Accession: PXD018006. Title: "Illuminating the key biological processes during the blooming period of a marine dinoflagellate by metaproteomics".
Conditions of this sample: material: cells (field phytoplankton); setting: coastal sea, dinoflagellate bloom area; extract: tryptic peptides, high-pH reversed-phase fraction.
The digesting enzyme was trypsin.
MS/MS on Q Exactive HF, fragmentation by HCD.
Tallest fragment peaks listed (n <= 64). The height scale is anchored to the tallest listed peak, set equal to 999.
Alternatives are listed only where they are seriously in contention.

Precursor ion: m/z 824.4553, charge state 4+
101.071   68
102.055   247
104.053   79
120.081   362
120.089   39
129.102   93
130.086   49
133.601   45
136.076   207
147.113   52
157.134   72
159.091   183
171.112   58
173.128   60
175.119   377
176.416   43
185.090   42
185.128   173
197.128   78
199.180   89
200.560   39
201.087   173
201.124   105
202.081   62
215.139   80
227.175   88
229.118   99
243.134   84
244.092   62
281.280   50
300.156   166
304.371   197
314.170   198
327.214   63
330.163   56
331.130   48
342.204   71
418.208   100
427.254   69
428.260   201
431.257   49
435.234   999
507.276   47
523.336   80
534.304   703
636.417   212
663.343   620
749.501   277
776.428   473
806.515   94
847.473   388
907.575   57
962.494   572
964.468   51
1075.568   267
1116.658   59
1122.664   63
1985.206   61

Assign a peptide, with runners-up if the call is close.
IGRPVLIGTTNVENSEILAELLDALEVPYR (confident, 99%)

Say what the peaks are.
m/z 175.119: y1
m/z 435.234: y3
m/z 534.304: y4
m/z 663.343: y5
m/z 776.428: y6
m/z 847.473: y7
m/z 962.494: y8
m/z 1075.568: y9
m/z 171.112: b2
m/z 327.214: b3
m/z 523.336: b5
m/z 636.417: b6
m/z 749.501: b7
m/z 806.515: b8
m/z 907.575: b9
m/z 1122.664: b11
m/z 418.208: y3-NH3
m/z 157.134: int LA-CO
m/z 185.128: int LA
m/z 197.128: int PV
m/z 199.180: int LI-CO
m/z 201.087: int AE
m/z 201.124: int VE-CO
m/z 202.081: int NS
m/z 215.139: int EI-CO
m/z 227.175: int LI
m/z 229.118: int VE
m/z 243.134: int EI
m/z 244.092: int EN
m/z 300.156: int LDA
m/z 314.170: int LAE
m/z 330.163: int SEI
m/z 342.204: int LLD
m/z 427.254: int EILA
m/z 102.055: imm. E
m/z 136.076: imm. Y

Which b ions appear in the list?
b2, b3, b5, b6, b7, b8, b9 and b11.

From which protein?
Protein translocase subunit SecA (PCOR1329_LOCUS45000, A0ABN9U4H7, Prorocentrum cordatum), residues 747 to 776.

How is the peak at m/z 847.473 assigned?
Ion: y7. m/z: 847.473. Corresponds to the last 7 residues (ALEVPYR), charge 1+.

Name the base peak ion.
The peak at m/z 435.234 is the ion y3, which here means the last 3 residues (PYR), charge 1+.